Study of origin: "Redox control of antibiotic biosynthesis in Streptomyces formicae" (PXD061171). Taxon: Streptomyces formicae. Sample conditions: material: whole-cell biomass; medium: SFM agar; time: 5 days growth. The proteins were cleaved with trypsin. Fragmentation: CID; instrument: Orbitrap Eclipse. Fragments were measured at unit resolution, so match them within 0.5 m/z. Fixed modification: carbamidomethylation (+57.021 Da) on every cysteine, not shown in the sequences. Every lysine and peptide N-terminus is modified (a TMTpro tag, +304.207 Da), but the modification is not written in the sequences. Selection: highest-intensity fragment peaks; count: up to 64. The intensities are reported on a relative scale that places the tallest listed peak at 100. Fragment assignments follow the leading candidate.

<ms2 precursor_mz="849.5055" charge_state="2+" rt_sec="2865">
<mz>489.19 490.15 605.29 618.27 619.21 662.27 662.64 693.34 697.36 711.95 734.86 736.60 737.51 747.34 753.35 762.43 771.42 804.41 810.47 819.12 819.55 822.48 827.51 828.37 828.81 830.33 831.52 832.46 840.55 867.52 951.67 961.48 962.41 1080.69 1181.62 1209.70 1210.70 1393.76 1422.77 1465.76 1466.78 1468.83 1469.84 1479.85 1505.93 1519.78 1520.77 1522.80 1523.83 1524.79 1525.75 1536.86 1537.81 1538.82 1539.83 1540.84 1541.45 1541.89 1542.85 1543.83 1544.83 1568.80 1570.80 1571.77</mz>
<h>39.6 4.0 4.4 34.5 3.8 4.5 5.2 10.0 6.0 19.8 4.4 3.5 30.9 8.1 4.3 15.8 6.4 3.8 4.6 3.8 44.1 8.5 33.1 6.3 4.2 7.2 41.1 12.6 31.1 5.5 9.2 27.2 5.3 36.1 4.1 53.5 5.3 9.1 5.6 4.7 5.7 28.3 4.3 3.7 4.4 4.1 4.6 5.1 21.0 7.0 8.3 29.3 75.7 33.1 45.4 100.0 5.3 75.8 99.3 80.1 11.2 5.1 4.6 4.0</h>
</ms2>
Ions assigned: y5+ at 489.19; y5+ isotope at 490.15; y6+ at 618.27; y6+ isotope at 619.21; b8++ at 711.95; b1+ at 737.51; y7+ at 747.34; b9++ at 762.43; a2+ at 822.48; y8-H2O+ at 830.33; precursor-H2O++ at 840.55; b3+ at 951.67; y9+ at 961.48; y9+ isotope at 962.41; b4+ at 1080.69; a5+ at 1181.62; b5+ at 1209.70; b5+ isotope at 1210.70; b8+ at 1422.77; b9-H2O+ at 1505.93; b9+ at 1523.83; b9+ isotope at 1524.79
Candidate: KLTEEGGVTR
Probability correct: 99%
Could also be: -
Modifications: only the fixed ones; Elemental formula: C61[13C]14H130N16[15N]4O23; Precursor mass error: -0.3 ppm; Backbone bonds with an ion: 6 of 9; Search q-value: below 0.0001; Protein: Putative penicillin acylase (KY5_1558c, A0A291Q500); Protein positions: 708-717; Protein's organism: Streptomyces formicae; Observed mass: 1696.996 Da; Residues the ladder does not order: L2-T3, G6-V8